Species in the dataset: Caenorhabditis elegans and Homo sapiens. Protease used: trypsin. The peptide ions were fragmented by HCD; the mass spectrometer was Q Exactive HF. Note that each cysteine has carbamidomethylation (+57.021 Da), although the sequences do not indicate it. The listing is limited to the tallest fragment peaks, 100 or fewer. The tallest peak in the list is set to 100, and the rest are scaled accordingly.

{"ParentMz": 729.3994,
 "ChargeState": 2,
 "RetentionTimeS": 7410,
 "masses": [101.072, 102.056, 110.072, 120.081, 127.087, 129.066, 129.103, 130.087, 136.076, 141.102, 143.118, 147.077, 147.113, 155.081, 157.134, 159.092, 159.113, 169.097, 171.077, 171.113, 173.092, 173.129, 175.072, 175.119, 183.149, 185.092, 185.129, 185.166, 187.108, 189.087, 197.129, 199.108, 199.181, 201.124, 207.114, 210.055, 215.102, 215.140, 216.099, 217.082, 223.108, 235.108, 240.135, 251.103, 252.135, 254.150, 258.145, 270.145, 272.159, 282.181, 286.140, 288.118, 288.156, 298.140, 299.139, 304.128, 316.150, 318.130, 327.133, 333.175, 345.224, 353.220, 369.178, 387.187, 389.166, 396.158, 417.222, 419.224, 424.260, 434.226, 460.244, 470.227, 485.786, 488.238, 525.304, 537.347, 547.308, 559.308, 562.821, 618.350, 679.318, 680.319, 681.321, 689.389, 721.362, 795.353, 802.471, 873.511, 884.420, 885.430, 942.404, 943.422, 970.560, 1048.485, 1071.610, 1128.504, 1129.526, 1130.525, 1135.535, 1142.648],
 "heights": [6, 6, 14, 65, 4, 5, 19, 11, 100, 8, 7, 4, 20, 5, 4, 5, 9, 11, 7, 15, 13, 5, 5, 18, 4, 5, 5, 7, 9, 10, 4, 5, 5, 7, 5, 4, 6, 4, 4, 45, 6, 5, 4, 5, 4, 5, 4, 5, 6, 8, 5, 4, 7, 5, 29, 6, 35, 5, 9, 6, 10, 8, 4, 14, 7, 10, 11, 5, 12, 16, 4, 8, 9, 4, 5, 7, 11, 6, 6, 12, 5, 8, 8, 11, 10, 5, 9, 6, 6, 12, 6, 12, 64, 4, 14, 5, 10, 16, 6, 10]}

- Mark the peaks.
  y10 970.560; b2 217.082; b3 316.150; y1 147.113; y1-H2O 129.103; y4 434.226; b4 387.187; y11 1071.610; internal-PALAA 424.260; y6 618.350; y7 689.389; y5 547.308; y1-NH3 130.087; y12 1142.648; a2 189.087; y8 802.471; y10 2+ 485.786; b5-H2O 470.227; internal-PALA 353.220; internal-PAL 282.181; a3 288.156; y9 873.511; internal-VAT 272.159; Imm-E 102.056; y12-H2O 2+ 562.821; y3 333.175; internal-VAT-H2O 254.150; b3-H2O 298.140; internal-ATP 270.145; internal-DVA 286.140; b4-H2O 369.178; b5 488.238; internal-TGE 288.118; y2-H2O 258.145; a5 460.244; internal-ATP-H2O 252.135

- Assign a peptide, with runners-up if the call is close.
  TDVATPALAALTGEK (confidence 0.99)

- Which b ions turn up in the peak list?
  b2, b3, b4 and b5.

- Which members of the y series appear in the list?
  y1, y3, y4, y5, y6, y7, y8, y9, y10, y11 and y12.

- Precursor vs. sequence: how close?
  The calculated m/z comes out at 729.3959, for an error of +4.7 ppm.